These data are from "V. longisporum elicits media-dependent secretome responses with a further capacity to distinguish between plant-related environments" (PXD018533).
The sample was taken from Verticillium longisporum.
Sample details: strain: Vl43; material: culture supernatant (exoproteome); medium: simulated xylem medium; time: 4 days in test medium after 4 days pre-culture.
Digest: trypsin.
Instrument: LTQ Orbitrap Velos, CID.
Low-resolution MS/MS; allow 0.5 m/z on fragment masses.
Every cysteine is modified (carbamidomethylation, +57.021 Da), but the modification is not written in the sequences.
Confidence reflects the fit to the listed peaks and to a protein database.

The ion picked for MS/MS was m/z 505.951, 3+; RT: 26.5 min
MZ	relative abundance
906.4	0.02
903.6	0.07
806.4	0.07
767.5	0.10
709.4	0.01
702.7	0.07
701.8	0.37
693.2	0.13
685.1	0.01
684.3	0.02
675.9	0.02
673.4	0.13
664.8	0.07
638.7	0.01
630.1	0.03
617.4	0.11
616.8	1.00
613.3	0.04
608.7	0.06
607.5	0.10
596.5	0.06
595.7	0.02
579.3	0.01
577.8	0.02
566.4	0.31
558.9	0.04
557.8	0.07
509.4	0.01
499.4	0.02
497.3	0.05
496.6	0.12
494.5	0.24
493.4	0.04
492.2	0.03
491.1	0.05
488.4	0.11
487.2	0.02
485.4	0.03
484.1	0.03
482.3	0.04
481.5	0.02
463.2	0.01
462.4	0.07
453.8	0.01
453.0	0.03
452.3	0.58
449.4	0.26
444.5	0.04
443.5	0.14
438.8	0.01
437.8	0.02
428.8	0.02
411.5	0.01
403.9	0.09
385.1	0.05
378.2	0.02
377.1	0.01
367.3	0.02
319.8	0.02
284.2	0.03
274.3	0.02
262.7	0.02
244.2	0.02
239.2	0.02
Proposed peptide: LGITNNPPANHIVR
Assignment confidence: 99%
Modifications: none
Chemical formula: C66H110N22O19
Monoisotopic mass: 1514.8318 Da
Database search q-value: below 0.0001
What each peak is:
mz,ion
806.4,y7
403.9,y7++
903.6,y8
452.3,y8++
566.4,y10++
616.8,y11++
673.4,y12++
449.4,y12+++
701.8,y13++
284.2,b3
385.1,b4
613.3,b6
496.6,b10++
367.3,b4-H2O
482.3,b5-NH3